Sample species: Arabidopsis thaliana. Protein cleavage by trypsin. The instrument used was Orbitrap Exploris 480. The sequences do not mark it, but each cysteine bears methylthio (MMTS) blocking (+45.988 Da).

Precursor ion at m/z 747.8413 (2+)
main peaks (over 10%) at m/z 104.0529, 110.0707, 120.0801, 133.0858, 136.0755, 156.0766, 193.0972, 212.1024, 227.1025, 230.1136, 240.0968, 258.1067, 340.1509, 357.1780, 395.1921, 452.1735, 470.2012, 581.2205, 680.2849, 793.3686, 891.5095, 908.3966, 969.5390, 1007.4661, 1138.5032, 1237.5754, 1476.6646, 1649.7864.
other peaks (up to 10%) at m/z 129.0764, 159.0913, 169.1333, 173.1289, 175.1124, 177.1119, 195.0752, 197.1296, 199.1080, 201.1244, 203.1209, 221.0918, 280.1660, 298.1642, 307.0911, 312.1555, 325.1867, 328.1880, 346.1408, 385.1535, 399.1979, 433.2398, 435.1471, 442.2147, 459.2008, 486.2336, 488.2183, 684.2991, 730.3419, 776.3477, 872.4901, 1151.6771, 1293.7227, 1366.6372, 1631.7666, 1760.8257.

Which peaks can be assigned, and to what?
imm. M 104.0529
a2+ 230.1136
b2-H2O+ 240.0968
b2+ 258.1067
y2-NH3+ 307.0911
int(VDL) 328.1880
b3-NH3+ 340.1509
int(MVD) 346.1408
b3+ 357.1780
y3-NH3+ 435.1471
y3+ 452.1735
b4-H2O+ 470.2012
b4+ 488.2183
y4+ 581.2205
y5+ 680.2849
b6-H2O+ 684.2991
y6-NH3+ 776.3477
y6+ 793.3686
y7+ 908.3966
y8+ 1007.4661
y9+ 1138.5032
y10+ 1237.5754

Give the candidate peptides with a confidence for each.
1) QEVMVDLVEQCR, probability 99%

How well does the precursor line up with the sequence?
Since the calculated m/z is 747.8411, the error works out to +0.3 ppm.

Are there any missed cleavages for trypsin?
None.

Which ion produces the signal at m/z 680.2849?
The peak at m/z 680.2849 is assigned to y5+, which represents the last 5 residues (VEQCR), charge 1+.